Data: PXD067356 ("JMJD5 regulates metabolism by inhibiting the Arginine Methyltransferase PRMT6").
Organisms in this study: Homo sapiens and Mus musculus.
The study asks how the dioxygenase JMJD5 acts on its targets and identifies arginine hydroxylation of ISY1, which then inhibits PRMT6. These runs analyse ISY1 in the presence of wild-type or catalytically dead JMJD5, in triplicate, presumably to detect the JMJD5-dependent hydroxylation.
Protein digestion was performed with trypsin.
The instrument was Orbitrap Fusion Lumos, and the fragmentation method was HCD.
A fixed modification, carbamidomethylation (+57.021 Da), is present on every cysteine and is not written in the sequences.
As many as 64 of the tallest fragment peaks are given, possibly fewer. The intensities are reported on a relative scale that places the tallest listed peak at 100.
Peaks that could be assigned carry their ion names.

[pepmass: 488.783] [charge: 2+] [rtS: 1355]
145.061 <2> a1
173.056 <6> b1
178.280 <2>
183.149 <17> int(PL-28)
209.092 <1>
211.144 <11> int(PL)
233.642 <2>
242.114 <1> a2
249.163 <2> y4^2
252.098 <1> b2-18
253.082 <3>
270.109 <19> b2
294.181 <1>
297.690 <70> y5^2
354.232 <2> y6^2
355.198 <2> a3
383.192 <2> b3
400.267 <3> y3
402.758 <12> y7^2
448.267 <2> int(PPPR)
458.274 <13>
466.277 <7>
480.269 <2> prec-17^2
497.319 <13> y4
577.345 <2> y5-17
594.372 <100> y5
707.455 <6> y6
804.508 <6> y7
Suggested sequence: [Carbamyl]-EPLPPPRK
Posterior probability: 90%
Competing matches: none in contention
Molecular formula: C44H73N13O12; Theoretical neutral mass: 975.5502 Da; Intensity explained: 91%; Cleavages seen: 5 of 7; Precursor neutral mass: 975.551 Da